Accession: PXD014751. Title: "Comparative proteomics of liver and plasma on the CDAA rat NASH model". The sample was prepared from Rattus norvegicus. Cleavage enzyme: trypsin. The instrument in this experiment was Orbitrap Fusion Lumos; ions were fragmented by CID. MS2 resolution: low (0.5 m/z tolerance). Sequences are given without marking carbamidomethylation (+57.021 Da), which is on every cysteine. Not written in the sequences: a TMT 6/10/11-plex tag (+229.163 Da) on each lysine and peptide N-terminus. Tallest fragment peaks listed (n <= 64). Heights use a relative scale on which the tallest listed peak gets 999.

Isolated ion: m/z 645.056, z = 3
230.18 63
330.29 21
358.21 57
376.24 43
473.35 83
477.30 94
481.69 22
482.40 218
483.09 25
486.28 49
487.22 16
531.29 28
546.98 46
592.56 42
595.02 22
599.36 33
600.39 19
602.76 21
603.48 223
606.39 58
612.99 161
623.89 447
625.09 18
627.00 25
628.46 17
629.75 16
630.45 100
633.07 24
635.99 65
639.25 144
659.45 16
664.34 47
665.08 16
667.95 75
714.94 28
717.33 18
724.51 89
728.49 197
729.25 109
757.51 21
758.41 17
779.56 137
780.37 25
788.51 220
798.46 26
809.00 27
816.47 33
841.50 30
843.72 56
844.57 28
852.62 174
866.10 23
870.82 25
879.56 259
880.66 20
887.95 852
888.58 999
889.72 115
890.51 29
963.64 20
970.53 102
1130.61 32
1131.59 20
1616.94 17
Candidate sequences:
  QQLELEKETK (near certain)
Modified residues: only the fixed ones; Chemical formula: C77[13C]12H152N17[15N]3O26; Matched intensity: 30%; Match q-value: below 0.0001; Protein: Alpha-1-acid glycoprotein (Orm1, P02764); Residues: 189-198; Measured neutral mass: 1932.146 Da
Marked peaks: 330.29: a(1), 376.24: y(1), 477.30: y(2), 482.40: y(4)^2, 486.28: b(2), 487.22: b(2) iso1, 546.98: y(5)^2, 599.36: b(3), 603.48: y(6)^2, 606.39: y(3), 639.25: precursor-H2O^3, 664.34: b(7)^2, 667.95: y(7)^2, 724.51: y(8)^2, 728.49: b(4), 779.56: b(9)^2 or y(9)-H2O^2, 788.51: y(9)^2, 841.50: b(5), 963.64: y(4), 970.53: b(6)